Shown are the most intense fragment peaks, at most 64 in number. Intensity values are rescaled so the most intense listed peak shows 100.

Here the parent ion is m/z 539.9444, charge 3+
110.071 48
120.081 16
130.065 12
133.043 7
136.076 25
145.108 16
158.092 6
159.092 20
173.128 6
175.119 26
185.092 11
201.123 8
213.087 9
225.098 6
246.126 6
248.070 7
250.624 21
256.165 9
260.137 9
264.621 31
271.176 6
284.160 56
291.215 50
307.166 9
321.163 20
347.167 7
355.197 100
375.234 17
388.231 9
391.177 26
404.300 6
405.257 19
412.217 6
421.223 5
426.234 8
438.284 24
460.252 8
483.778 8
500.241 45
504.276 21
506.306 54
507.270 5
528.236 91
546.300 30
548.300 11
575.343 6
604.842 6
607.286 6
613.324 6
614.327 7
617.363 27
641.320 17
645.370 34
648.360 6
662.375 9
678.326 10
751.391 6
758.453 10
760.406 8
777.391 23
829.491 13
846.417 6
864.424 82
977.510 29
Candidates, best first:
#1 [+144.1021]-DMHLLSC[+57.0215]LESLR, probability 0.99
PTMs: an iTRAQ 4-plex tag on the N-terminus and carbamidomethylation on C7 | Molecular formula: C65[13C]3H116N19[15N]O21S2 | Theoretical neutral mass: 1616.8136 Da | Explained intensity: 48% | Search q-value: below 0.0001 | Protein match: Protein diaphanous homolog 1 (Diaph1, O08808) | Residues: 149-160 | Species: Mus musculus | Precursor neutral mass: 1616.811 Da
Identified fragments: 110.071 = imm(H), 133.043 = imm(C(cam)), 145.108 = cleaved tag, 158.092 = y1-NH3, 173.128 = int LS-CO, 175.119 = y1, 201.123 = int LS, 248.070 = int SC[+57.0215], 260.137 = b1, 264.621 = b3++, 271.176 = y2-NH3, 321.163 = b4++, 375.234 = y3, 391.177 = b2, 412.217 = b6-H2O++, 421.223 = b6++, 500.241 = a3, 504.276 = y4, 528.236 = b3, 613.324 = a4, 614.327 = y10++, 617.363 = y5, 641.320 = b4, 777.391 = y6, 846.417 = y7-H2O, 864.424 = y7, 977.510 = y8

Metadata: The biological source of the sample is Mus musculus. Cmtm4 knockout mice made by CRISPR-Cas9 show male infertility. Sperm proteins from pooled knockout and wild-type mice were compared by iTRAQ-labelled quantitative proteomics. The sample: material: sperm; itraq mix: Cmtm4 knockout and wild type. Protease: trypsin. The peptides were measured on Q Exactive.